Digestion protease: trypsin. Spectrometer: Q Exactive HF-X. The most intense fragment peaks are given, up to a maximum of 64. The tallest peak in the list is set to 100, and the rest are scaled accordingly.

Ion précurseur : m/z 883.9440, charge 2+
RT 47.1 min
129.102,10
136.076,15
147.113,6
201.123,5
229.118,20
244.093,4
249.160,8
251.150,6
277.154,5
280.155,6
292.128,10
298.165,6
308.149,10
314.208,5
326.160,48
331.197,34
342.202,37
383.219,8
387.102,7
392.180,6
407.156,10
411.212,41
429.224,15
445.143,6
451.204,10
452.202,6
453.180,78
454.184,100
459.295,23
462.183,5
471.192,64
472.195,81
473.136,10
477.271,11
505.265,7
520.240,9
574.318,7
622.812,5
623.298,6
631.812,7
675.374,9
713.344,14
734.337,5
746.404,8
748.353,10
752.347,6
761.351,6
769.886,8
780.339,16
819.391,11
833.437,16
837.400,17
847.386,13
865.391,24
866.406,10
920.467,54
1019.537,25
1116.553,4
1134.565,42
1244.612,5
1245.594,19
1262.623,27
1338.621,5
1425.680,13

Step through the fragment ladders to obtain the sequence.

The precursor at m/z 883.9440, charge 2+, has a neutral mass of 1765.873 Da.

y series | from C-terminus | start H2O + H+ (19.018):
y1 147.113: +128.095 = K
y3 331.197: +184.084 = a gap that may be P + S (this step gives no order)
y4 459.295: +128.098 = K
y5 574.318: +115.023 = D
y6 675.374: +101.056 = T
y7 746.404: +71.030 = A
y8 833.437: +87.033 = S
y9 920.467: +87.030 = S
y10 1019.537: +99.070 = V
y11 1134.565: +115.028 = perhaps D
y12 1262.623: +128.058 = Q
y13 1425.680: +163.057 = Y
Spacing between the final y ion and MH+: 341.20 = an unresolved gap

b ions: N-terminus first, starting mass one proton (1.007):
b2 229.118: +228.111 = a gap that may be D + L/I, or E + V, or M + P (this step gives no order)
b3 342.202: +113.084 = L/I
b4 505.265: +163.063 = Y
b6 748.353: +243.088 = a gap that may be D + Q, or E + N, or G + W (this step gives no order)

Putting the steps together: (228.111 Da)LYQ(115.028 Da)VSSATDK(184.084 Da)K. This is not a full sequence. Mass does not tell L from I, so L stands for either.

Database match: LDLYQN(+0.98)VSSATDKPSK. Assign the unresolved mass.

LD accounts for the 228.111 gap (calc. 228.111).
N(+0.98) accounts for the 115.028 gap (calc. 115.027).
PS accounts for the 184.084 gap (calc. 184.085).
Its calculated mass is 1765.873 Da, and the precursor gives 1765.873.

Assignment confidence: 99%
Labelled peaks: 129.102 = y1-H2O, 136.076 = Y immonium, 147.113 = y1, 201.123 = a2, 229.118 = b2, 314.208 = a3, 331.197 = y3, 342.202 = b3, 392.180 = int(DLY), 407.156 = int(YQN(+0.98)), 459.295 = y4, 477.271 = a4, 505.265 = b4, 520.240 = int(DLYQ), 574.318 = y5, 622.812 = y12-H2O^2+, 623.298 = y12-NH3^2+, 631.812 = y12^2+, 675.374 = y6, 713.344 = y13^2+, 746.404 = y7, 748.353 = b6, 769.886 = y14^2+, 833.437 = y8, 920.467 = y9, 1019.537 = y10, 1116.553 = y11-H2O, 1134.565 = y11, 1244.612 = y12-H2O, 1245.594 = y12-NH3, 1262.623 = y12, 1425.680 = y13